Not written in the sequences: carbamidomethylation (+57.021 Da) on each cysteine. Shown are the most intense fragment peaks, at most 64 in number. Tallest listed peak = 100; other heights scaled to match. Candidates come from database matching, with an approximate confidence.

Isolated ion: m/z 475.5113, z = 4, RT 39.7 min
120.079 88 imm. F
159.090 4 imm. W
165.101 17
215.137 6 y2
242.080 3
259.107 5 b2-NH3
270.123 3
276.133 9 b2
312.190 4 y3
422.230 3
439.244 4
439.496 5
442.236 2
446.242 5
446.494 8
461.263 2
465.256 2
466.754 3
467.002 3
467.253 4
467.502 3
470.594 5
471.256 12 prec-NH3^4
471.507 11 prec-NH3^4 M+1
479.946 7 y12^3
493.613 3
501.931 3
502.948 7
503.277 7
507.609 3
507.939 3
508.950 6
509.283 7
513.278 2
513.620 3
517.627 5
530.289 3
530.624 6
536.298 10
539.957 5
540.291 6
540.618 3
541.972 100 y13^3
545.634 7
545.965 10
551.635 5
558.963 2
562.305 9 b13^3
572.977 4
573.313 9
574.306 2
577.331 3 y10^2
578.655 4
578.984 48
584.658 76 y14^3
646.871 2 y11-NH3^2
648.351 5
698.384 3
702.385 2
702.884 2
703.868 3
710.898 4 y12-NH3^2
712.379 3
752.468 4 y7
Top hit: FQWQRNMRKVRGPPV 0.99
Mods: none
Calculated mass: 1898.0210 Da
Error: -2.6 ppm
Cleavages seen: 7 of 14
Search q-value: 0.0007
Measured neutral mass: 1898.016 Da
Residues whose order the peaks leave open: Q4-R5, N6-R8, K9-G12, P14-V15

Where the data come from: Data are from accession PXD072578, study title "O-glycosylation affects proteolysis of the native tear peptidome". Sample: Homo sapiens. Recorded for this sample: material: tear fluid; extract: endogenous peptides (10 kDa filtrate). There was no protease digestion in this experiment. Instrument = Orbitrap Eclipse; fragmentation = HCD.